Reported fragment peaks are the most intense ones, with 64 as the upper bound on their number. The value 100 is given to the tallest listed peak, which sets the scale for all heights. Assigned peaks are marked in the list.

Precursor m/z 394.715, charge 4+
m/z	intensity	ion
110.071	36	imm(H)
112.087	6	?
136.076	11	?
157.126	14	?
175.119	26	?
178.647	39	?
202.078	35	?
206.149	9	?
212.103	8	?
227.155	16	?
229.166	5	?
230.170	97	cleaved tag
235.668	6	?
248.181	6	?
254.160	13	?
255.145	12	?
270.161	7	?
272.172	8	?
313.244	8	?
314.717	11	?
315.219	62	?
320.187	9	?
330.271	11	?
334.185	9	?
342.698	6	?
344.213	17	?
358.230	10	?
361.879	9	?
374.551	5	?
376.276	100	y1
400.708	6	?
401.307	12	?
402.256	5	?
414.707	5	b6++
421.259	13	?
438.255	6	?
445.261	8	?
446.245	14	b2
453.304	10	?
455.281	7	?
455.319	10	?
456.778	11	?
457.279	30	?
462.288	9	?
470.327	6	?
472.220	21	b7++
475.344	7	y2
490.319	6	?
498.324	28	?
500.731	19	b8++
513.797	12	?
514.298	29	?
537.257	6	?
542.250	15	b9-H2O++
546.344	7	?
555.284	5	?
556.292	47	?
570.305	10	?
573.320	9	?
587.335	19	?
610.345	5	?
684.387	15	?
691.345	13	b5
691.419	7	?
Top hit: (tmt)-SEASSHDGTVK(tmt) - 99%
Formula: C60[13C]8H112N16[15N]2O24 | Monoisotopic mass: 1574.8306 Da | Intensity explained: 31% | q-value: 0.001 | Neutral mass: 1574.831 Da

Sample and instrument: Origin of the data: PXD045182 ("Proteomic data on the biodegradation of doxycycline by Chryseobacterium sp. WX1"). Species: Chryseobacterium sp. P567. Digestion was done with trypsin. Fragment spectra were generated by HCD and measured on Orbitrap Exploris 480.